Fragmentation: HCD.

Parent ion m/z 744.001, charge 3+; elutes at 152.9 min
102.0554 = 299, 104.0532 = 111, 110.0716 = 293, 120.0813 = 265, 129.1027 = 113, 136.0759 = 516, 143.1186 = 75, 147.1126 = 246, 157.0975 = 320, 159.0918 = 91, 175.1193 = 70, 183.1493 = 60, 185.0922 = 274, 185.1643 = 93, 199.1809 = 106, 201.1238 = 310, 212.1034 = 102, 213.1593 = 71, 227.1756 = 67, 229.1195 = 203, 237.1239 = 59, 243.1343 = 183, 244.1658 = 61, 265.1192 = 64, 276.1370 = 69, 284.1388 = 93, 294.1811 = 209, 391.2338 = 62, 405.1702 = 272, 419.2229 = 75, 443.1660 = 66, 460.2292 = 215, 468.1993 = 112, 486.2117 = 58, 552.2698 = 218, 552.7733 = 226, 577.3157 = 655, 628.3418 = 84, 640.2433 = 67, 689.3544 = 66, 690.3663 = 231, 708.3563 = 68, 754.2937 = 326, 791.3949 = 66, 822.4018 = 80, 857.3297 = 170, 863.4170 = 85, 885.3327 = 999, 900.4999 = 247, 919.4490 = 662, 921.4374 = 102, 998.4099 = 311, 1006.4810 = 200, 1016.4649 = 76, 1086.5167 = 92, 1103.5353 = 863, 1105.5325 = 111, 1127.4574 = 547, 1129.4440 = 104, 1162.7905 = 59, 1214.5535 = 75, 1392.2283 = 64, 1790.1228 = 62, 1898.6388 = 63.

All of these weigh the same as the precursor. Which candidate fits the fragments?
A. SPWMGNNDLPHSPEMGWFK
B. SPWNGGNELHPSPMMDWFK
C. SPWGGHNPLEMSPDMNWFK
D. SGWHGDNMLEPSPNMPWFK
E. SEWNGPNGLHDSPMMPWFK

D

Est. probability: 0.99
Peak labels: Imm-E = 102.06, Imm-M = 104.05, Imm-H = 110.07, Imm-F = 120.08, y1-H2O = 129.10, y1 = 147.11, int PS-CO = 157.10, Imm-W = 159.09, int PS = 185.09, int PN = 212.10, int LE = 243.13, int PW = 284.14, y2 = 294.18, b8++ = 443.17, y7++ = 460.23, b4 = 468.20, y9++ = 552.27, y9++ 13C = 552.77, y4 = 577.32, b6 = 640.24, y5 = 708.36, b7 = 754.29, y6 = 822.40, b8 = 885.33, y7 = 919.45, b9 = 998.41, y8 = 1006.48, y9-NH3 = 1086.52, y9 = 1103.54, b10 = 1127.46, y10-H2O = 1214.55